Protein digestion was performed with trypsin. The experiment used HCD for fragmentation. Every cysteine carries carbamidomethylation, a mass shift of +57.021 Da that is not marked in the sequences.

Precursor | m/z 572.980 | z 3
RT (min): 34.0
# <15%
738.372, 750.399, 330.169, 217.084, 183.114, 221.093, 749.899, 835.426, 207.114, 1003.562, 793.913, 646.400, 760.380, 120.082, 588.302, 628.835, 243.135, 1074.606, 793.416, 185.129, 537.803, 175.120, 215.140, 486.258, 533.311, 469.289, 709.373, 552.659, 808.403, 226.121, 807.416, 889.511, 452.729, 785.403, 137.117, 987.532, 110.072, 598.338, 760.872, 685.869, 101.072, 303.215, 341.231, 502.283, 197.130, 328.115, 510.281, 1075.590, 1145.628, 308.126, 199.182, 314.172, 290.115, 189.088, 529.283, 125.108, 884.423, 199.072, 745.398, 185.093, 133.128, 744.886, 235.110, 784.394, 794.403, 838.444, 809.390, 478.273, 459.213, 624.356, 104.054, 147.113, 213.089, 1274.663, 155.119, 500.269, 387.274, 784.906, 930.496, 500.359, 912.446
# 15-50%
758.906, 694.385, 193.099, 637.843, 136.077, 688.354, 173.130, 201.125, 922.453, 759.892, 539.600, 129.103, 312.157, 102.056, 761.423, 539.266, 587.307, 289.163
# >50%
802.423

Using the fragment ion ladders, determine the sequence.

Given a precursor m/z of 572.980 and a charge of 3+, the neutral mass equals 1715.918 Da.

y ladder from the C-terminus, baseline water + proton = 19.018:
y1 147.113: +128.095 = K
y2 303.215: +156.102 = R
y4 533.311: +230.096 = a gap that could be E + T, or M + V
y5 646.400: +113.089 = L/I
y6 761.423: +115.023 = D
y7 889.511: +128.088 = K
y8 1003.562: +114.051 = N
y9 1074.606: +71.044 = A
y10 1145.628: +71.022 = A
y11 1274.663: +129.035 = E
Delta (MH+ - last y): 442.26 = an unread stretch

The b-ion series, read from the N-terminus, with a start of 1.007 (one proton):
b2 201.125: +200.118 = a gap that could be L/I + S, or T + V
b3 330.169: +129.044 = E

The complement of y 1274.663 lies 113.10 from b 330.169: L/I

Result: [200.118]ELEAANKDL[230.096]RK, incomplete where a mass is shown. I and L are not distinguished.

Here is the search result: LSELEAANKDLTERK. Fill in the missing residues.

Gap 200.118 -> LS (200.116)
Gap 230.096 -> TE (230.090)
Whole peptide: calculated 1715.905 Da, measured 1715.918.

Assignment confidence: 99%
Fragment annotation: y14 2+ (802.423), y13 2+ (758.906), y12 2+ (694.385), y11 2+ (637.843), a2 (173.130), b2 (201.125), y1-H2O (129.103), b3-H2O (312.157), immonium E (102.056), y6 (761.423), y13-NH3 2+ (750.399), b3 (330.169), int SE (217.084), b2-H2O (183.114), y13-H2O 2+ (749.899), y8 (1003.562), y14-NH3 2+ (793.913), y5 (646.400), y11-H2O 2+ (628.835), int EL (243.135), y9 (1074.606), y14-H2O 2+ (793.416), y9 2+ (537.803), int LT (215.140), y4 (533.311), y7 (889.511), y12-NH3 2+ (685.869), y2 (303.215), y8 2+ (502.283), int LT-H2O (197.130), y10 (1145.628), int LEA (314.172), int SE-CO (189.088), y9-NH3 2+ (529.283), int SE-H2O (199.072), int SELE (459.213), y1 (147.113), y11 (1274.663)